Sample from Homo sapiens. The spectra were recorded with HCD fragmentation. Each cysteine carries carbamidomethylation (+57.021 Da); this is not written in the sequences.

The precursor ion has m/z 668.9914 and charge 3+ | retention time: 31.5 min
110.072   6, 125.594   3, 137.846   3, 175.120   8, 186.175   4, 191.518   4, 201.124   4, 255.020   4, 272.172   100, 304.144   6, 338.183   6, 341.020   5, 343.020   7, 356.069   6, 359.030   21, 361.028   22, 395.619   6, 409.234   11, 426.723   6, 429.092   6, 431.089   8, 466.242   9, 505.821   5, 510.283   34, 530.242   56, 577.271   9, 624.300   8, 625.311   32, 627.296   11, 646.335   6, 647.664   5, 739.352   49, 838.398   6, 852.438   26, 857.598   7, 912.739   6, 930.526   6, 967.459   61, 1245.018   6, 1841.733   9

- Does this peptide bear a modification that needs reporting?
  Yes, the peptide bears oxidation on M1.

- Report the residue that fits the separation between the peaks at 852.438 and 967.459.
  With a residue mass of 115.027, aspartate (D) matches the gap of 115.021.

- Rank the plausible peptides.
  M(+15.99)RPEPPNSLDLNDTHPR, 99%

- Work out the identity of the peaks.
  * 175.120 = y1
* 272.172 = y2
* 409.234 = y3
* 510.283 = y4
* 625.311 = y5
* 739.352 = y6
* 852.438 = y7
* 426.723 = y7(2+)
* 967.459 = y8
* 304.144 = b2
* 530.242 = b4
* 627.296 = b5
* 838.398 = b7
* 577.271 = b10(2+)
* 466.242 = b4-64
* 647.664 = p-64(3+)
* 201.124 = internal SL
* 624.300 = internal PPNSLD
* 110.072 = imm H

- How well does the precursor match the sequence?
  Expected m/z 668.9901; deviation +2.0 ppm.

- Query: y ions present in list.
  y1, y2, y3, y4, y5, y6, y7 and y8.

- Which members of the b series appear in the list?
  b2, b4, b5, b7 and b10.

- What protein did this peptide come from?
  Protein prune homolog 2 (PRUNE2, Q8WUY3), residues 2783 to 2799.